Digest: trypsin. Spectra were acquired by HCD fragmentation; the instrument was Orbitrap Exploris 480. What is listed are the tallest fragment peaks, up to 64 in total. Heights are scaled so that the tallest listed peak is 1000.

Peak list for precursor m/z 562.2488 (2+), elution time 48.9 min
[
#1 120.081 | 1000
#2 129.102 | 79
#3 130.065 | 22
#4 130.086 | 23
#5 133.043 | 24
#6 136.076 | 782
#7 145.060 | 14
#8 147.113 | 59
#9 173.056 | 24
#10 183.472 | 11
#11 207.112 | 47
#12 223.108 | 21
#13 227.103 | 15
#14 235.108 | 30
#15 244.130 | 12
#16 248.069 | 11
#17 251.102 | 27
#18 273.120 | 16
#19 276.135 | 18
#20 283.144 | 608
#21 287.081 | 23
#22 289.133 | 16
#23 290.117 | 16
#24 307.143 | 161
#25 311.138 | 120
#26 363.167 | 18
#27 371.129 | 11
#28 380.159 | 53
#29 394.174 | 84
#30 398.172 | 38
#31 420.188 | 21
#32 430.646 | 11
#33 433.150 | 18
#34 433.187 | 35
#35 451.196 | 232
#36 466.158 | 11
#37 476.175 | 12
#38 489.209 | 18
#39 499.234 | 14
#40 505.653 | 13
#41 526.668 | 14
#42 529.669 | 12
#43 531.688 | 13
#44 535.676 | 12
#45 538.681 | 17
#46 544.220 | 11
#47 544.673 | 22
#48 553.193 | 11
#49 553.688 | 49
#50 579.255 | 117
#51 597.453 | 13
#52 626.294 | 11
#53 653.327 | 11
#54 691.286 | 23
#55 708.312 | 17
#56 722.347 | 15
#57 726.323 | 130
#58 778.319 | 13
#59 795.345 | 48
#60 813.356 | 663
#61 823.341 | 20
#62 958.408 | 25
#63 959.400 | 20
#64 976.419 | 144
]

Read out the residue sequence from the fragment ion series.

The precursor sits at m/z 562.2488 with charge 2+, so the neutral mass is 1122.483 Da.

From a start of water plus a proton (19.018), the y ions read from the C-terminal end:
y1 147.113: +128.095 = K
y2 307.143: +160.030 = C(+57.02)
y3 394.174: +87.031 = S
y4 451.196: +57.022 = G
y5 579.255: +128.059 = Q
y6 726.323: +147.068 = F
y7 813.356: +87.033 = S
y8 976.419: +163.063 = Y
Between the last y ion and the whole peptide (MH+): 147.07 = F

The b ladder begins at 1.007 (a proton) and is read from the N-terminus:
b2 311.138: +310.131 = possibly F + Y
b3 398.172: +87.034 = S

The sequence assigned to this spectrum is FYSFQGSC[+57.0215]K, and its computed mass is 1122.480 Da.

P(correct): 0.99
Peak labels: 120.081 immonium F; 129.102 y1-H2O; 130.086 y1-NH3; 133.043 immonium C(cam); 136.076 immonium Y; 145.060 int(GS); 147.113 y1; 207.112 int(SF-CO); 223.108 int(YS-CO); 235.108 int(SF); 248.069 int(SC[+57.0215]); 251.102 int(YS); 273.120 int(QGS); 276.135 int(FQ); 283.144 a2; 289.133 y2-H2O; 290.117 y2-NH3; 307.143 y2; 311.138 b2; 363.167 int(SFQ); 380.159 b3-H2O; 394.174 y3; 398.172 b3; 420.188 int(SFQG); 433.150 int(QGSC[+57.0215]); 433.187 y4-H2O; 451.196 y4; 579.255 y5; 708.312 y6-H2O; 726.323 y6; 795.345 y7-H2O; 813.356 y7; 958.408 y8-H2O; 959.400 y8-NH3; 976.419 y8